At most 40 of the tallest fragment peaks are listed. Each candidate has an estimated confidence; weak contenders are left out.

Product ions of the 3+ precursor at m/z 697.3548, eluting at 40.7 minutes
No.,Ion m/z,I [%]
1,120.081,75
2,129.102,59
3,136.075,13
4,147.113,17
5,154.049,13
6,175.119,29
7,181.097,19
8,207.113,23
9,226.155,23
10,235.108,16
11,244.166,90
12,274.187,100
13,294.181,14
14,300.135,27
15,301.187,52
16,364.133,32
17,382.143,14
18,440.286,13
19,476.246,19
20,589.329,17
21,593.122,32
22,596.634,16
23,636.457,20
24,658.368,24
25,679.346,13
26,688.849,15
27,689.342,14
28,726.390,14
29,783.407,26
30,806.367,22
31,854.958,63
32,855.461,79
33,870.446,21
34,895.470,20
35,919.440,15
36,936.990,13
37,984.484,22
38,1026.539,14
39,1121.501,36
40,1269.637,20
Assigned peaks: y2+ at 244.166; y16++ M+1 at 855.461; imm F at 120.081; y16++ at 854.958; y1-H2O+ at 129.102; b3-H2O+ at 364.133; y6+ at 658.368; a2+ at 207.113; y2-H2O+ at 226.155; y12+ at 1269.637; y1+ at 147.113; b2+ at 235.108; y9+ at 1026.539; b3+ at 382.143; internal PTLK at 440.286
Sequences that fit: {"FSM(+15.99)PTLKGEGPD(+57.02)VDVSLPK": "20%", "FSM(+15.99)PTLKGE(+57.02)GPDVDVSLPK": "15%"}
Too few site-determining ions to place the modification firmly.
Measured neutral mass: 2089.043 Da

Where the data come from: Organism: Mus musculus. Sample details: material: keratinocytes; genotype: Cre-inducible TurboID-MAP3K1 transgenic. Digestion protease: trypsin. Instrument: Orbitrap Eclipse, HCD.